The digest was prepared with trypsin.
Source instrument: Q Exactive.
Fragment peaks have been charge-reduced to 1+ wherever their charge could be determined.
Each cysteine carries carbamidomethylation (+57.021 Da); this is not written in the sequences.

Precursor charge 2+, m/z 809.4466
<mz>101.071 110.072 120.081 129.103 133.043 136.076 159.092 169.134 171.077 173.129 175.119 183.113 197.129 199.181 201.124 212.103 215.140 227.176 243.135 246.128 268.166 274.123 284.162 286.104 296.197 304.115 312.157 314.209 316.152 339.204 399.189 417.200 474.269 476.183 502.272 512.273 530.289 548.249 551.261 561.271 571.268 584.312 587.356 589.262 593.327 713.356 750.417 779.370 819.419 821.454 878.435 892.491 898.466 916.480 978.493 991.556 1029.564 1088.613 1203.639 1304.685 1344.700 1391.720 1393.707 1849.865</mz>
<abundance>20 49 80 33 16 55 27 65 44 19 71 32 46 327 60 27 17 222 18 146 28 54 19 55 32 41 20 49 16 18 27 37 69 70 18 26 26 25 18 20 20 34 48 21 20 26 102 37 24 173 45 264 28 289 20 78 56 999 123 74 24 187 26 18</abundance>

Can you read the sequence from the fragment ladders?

For the precursor at m/z 809.4466 in charge state 2+, the neutral mass is 1616.879 Da.

y ladder as read from the C-terminus, with water plus a proton (19.018) as the base:
y1 175.119: +156.101 = R
y ion 474.269: +299.150 = a gap consistent with L/I + W
y ion 587.356: +113.087 = L/I
y ion 750.417: +163.061 = Y
y ion 821.454: +71.037 = A
y ion 892.491: +71.037 = A
y ion 991.556: +99.065 = V
y ion 1088.613: +97.057 = P
y ion 1203.639: +115.026 = D
y ion 1304.685: +101.046 = T
y ion 1391.720: +87.035 = S
From the last y ion to the whole peptide (MH+): 226.17 = maybe L/I + L/I

Here is the b series, read from the N-terminus and starting from a proton (1.007):
b2 227.176: +226.169 = maybe L/I + L/I
b3 314.209: +87.033 = S

So far the sequence reads (226.169 Da)STDPVAAYL(299.150 Da)R, with masses in place of the unread parts. Leu and Ile weigh the same, so both are written L.

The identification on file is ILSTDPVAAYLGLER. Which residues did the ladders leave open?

Gap 226.169 -> IL (226.168)
Gap 299.150 -> GLE (299.148)
The whole peptide comes to 1616.877 Da, against 1616.879 measured.

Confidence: confident
Fragment annotation:
136.076  imm(Y)
169.134  internal PV-28
173.129  internal LS-28
175.119  y1
183.113  internal LS-18
197.129  internal PV
199.181  a2
201.124  internal LS
215.140  internal LE-28
227.176  b2
243.135  internal LE
268.166  internal PVA
286.104  internal STD-18
296.197  b3-18
304.115  internal STD
312.157  internal DPV
314.209  b3
339.204  internal PVAA
417.200  internal LSTD
474.269  y4
512.273  b5-18
587.356  y5
750.417  y6
821.454  y7
892.491  y8
991.556  y9
1088.613  y10
1203.639  y11
1304.685  y12
1391.720  y13